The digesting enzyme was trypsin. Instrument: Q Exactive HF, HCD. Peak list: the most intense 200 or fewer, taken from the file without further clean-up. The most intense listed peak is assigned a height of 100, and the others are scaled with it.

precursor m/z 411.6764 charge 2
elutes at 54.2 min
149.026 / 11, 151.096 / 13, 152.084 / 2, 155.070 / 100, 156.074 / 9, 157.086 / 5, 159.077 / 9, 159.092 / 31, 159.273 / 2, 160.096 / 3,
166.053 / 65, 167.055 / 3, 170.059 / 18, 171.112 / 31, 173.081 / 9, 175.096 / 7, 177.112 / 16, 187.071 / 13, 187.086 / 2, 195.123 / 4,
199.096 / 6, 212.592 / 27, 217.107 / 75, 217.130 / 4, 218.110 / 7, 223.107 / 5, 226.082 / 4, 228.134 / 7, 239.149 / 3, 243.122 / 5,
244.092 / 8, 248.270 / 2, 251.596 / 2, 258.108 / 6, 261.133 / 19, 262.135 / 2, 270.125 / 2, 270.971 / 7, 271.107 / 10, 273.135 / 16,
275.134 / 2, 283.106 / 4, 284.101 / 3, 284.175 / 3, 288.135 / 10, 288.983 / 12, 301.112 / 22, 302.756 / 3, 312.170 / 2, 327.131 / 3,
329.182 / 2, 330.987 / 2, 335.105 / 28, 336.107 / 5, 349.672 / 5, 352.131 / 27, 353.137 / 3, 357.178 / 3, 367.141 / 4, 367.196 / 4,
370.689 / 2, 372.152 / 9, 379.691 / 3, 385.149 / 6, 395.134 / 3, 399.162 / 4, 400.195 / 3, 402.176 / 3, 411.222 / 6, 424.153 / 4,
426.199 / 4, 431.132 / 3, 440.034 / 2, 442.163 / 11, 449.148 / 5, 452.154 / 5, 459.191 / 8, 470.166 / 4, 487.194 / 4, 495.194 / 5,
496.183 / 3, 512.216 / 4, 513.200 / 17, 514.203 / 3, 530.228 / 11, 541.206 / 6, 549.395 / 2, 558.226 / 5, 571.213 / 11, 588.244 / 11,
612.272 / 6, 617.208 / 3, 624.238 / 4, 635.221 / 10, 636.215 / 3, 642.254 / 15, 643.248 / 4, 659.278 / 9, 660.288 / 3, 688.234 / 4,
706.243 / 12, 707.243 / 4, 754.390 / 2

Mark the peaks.
166.053 y1 +M[+15.9949]; 352.131 y2 +W; 171.112 b2 +VA; 228.134 b3 +G; 357.178 b4 +E; 288.135 y2-CH4SO; 402.176 y3-CH4SO; 449.148 y3-NH3; 588.244 y5-CH4SO; 635.221 y5-NH3; 659.278 y6-CH4SO; 706.243 y6-NH3; 329.182 a4; 258.108 internal-AGE; 283.106 internal-GEN-H2O; 301.112 internal-GEN; 372.152 internal-AGEN; 487.194 internal-GENW; 159.092 W immonium; 160.096 W immonium isotope; 167.055 y1 isotope; 353.137 y2 isotope; 707.243 y6-NH3 isotope

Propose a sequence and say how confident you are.
VAGENWM[+15.9949] (prob. 95%)